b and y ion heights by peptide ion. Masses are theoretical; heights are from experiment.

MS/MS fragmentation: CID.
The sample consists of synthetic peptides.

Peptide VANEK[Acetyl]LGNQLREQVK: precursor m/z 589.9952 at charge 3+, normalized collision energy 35
    171.113; 10 = b2
    285.156; 20 = b3
    386.737; 20 = y6 2+
    414.198; 60 = b4
    450.767; 20 = y7 2+
    507.788; 60 = y8 2+
    536.299; 360 = y9 2+
    584.304; 60 = b5
    592.841; 10 = y10 2+
    677.894; 260 = y11 2+
    697.388; 50 = b6
    742.415; 220 = y12 2+
    754.409; 10 = b7
    761.902; 10 = b13 2+
    799.436; 1000 = y13 2+
    811.436; 10 = b14 2+
    834.955; 260 = y14 2+

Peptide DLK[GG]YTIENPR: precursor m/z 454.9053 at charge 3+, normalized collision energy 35
    175.119; 10 = y1
    229.118; 130 = b2
    258.132; 40 = y4 2+
    272.172; 80 = y2
    314.674; 100 = y5 2+
    365.198; 80 = y6 2+
    368.187; 90 = b5 2+
    386.215; 180 = y3
    424.729; 170 = b6 2+
    446.730; 280 = y7 2+
    471.256; 140 = b3
    489.251; 80 = b7 2+
    515.257; 480 = y4
    546.272; 40 = b8 2+
    567.799; 1000 = y8 2+
    624.341; 50 = y9 2+
    628.341; 100 = y5
    634.320; 30 = b4
    729.389; 10 = y6
    735.367; 90 = b5
    848.451; 30 = b6

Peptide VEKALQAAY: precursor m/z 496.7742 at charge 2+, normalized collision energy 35
    182.081; 630 = y1
    229.118; 200 = b2
    253.118; 170 = y2
    271.171; 20 = b5 2+
    324.155; 170 = y3
    335.200; 20 = b6 2+
    357.213; 120 = b3
    370.719; 120 = b7 2+
    406.237; 910 = b8 2+
    428.250; 60 = b4
    452.214; 430 = y4
    541.334; 410 = b5
    565.298; 50 = y5
    636.335; 100 = y6
    669.393; 390 = b6
    740.430; 280 = b7
    764.430; 500 = y7
    811.467; 1000 = b8
    893.473; 30 = y8

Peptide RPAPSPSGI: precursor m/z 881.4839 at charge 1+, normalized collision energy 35
    254.161; 300 = b2
    276.155; 20 = y3
    325.198; 90 = b3
    373.208; 820 = y4
    422.251; 130 = b4
    460.240; 90 = y5
    509.283; 300 = b5
    557.293; 1000 = y6
    606.336; 20 = b6
    628.330; 750 = y7
    693.368; 160 = b7
    725.383; 770 = y8
    750.389; 800 = b8

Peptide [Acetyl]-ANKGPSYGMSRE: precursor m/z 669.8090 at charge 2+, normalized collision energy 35
    228.098; 10 = b2
    356.193; 30 = b3
    391.194; 30 = y3
    413.214; 80 = b4
    463.705; 10 = y8 2+
    492.216; 20 = y9 2+
    522.234; 30 = y4
    556.264; 200 = y10 2+
    579.255; 170 = y5
    596.282; 110 = b11 2+
    597.299; 10 = b6
    613.285; 110 = y11 2+
    742.319; 70 = y6
    829.351; 30 = y7
    926.404; 500 = y8
    983.425; 1000 = y9
    1111.520; 20 = y10

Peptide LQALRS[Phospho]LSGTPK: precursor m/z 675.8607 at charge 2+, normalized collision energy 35
    242.150; 30 = b2
    244.166; 170 = y2
    301.679; 10 = y6 2+
    313.187; 20 = b3
    345.213; 30 = y3
    385.178; 20 = y7 2+
    402.235; 10 = y4
    426.271; 10 = b4
    463.229; 10 = y8 2+
    489.267; 50 = y5
    503.758; 20 = b9 2+
    554.282; 40 = b10 2+
    555.289; 110 = y10 2+
    582.372; 1000 = b5
    602.351; 120 = y6
    619.319; 90 = y11 2+
    749.371; 20 = b6
    769.349; 20 = y7
    925.450; 20 = y8
    949.487; 40 = b8
    1006.508; 20 = b9
    1038.534; 10 = y9
    1107.556; 50 = b10
    1204.609; 40 = b11

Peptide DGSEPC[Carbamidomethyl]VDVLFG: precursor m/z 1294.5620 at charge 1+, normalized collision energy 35
    646.214; 20 = b6
    745.282; 120 = b7
    860.309; 50 = b8
    906.439; 410 = y8
    959.378; 370 = b9
    1035.482; 40 = y9
    1072.462; 740 = b10
    1122.514; 20 = y10
    1179.535; 40 = y11
    1219.530; 1000 = b11

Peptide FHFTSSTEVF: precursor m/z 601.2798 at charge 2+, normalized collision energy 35
    265.155; 90 = y2
    285.135; 10 = b2
    432.203; 10 = b3
    469.206; 180 = b8 2+
    495.245; 30 = y4
    518.740; 1000 = b9 2+
    527.746; 20 = y9 2+
    533.251; 20 = b4
    582.277; 20 = y5
    620.283; 10 = b5
    669.309; 10 = y6
    707.315; 20 = b6
    808.362; 30 = b7
    937.405; 420 = b8
    1036.473; 400 = b9

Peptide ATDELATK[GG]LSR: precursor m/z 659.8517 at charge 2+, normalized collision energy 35
    262.151; 330 = y2
    288.119; 30 = b3
    359.714; 10 = y5 2+
    375.235; 420 = y3
    395.233; 10 = y6 2+
    417.162; 130 = b4
    451.775; 30 = y7 2+
    472.738; 20 = b8 2+
    516.296; 60 = y8 2+
    529.280; 20 = b9 2+
    530.246; 210 = b5
    572.796; 80 = b10 2+
    573.809; 340 = y9 2+
    601.283; 220 = b6
    617.373; 320 = y4
    624.333; 100 = y10 2+
    702.330; 100 = b7
    718.421; 740 = y5
    789.458; 1000 = y6
    902.542; 300 = y7
    944.468; 240 = b8
    1031.584; 50 = y8
    1057.552; 300 = b9
    1144.584; 200 = b10
    1146.611; 100 = y9

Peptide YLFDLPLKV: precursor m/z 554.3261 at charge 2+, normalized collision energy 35
    246.181; 50 = y2
    277.155; 310 = b2
    416.252; 30 = y7 2+
    424.223; 50 = b3
    456.318; 260 = y4
    472.794; 10 = y8 2+
    495.787; 40 = b8 2+
    539.250; 70 = b4
    569.402; 100 = y5
    652.334; 180 = b5
    684.429; 180 = y6
    749.387; 10 = b6
    831.497; 1000 = y7
    862.471; 110 = b7
    944.582; 30 = y8
    990.566; 60 = b8

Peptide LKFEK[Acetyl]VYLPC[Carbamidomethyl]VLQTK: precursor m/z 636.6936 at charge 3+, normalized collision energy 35
    242.186; 30 = b2
    248.160; 20 = y2
    376.219; 40 = y3
    394.239; 10 = b6 2+
    423.231; 1000 = y7 2+
    475.771; 70 = b7 2+
    479.773; 130 = y8 2+
    489.303; 50 = y4
    518.297; 100 = b4
    532.313; 200 = b8 2+
    561.305; 40 = y9 2+
    580.839; 20 = b9 2+
    588.372; 50 = y5
    610.839; 30 = y10 2+
    660.855; 20 = b10 2+
    688.403; 30 = b5
    710.389; 50 = b11 2+
    748.402; 50 = y6
    766.931; 70 = b12 2+
    787.471; 70 = b6
    830.960; 80 = b13 2+
    833.947; 20 = y13 2+
    845.455; 850 = y7
    881.484; 30 = b14 2+
    950.535; 140 = b7
    958.539; 60 = y8
    1063.619; 300 = b8
    1121.602; 20 = y9